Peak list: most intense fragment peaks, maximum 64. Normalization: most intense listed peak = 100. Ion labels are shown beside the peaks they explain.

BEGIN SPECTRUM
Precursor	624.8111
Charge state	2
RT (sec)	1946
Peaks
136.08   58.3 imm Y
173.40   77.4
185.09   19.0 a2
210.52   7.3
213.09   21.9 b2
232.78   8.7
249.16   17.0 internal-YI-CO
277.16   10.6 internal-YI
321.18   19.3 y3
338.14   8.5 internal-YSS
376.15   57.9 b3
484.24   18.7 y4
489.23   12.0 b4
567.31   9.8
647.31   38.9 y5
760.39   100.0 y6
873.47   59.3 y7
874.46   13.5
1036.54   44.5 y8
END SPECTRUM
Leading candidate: DPYILYYSSK (0.99)
Calculated monoisotopic mass: 1247.6074 Da | Precursor mass error: +0.2 ppm | Explained intensity: 81% | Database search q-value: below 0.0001 | Species: Ferrimicrobium acidiphilum | Neutral mass: 1247.608 Da | Order not shown by the fragments: D1-P2, S8-K10

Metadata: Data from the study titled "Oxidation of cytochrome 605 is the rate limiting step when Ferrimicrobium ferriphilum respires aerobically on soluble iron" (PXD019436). Source organism: Ferrimicrobium acidiphilum DSM 19497. Experimental condition: run type: fraction series; strain: DSM 19497; material: cells; fraction: basic reverse phase fraction 09. Proteins were subjected to digestion with trypsin. The instrument was Orbitrap Fusion, and the fragmentation method was HCD.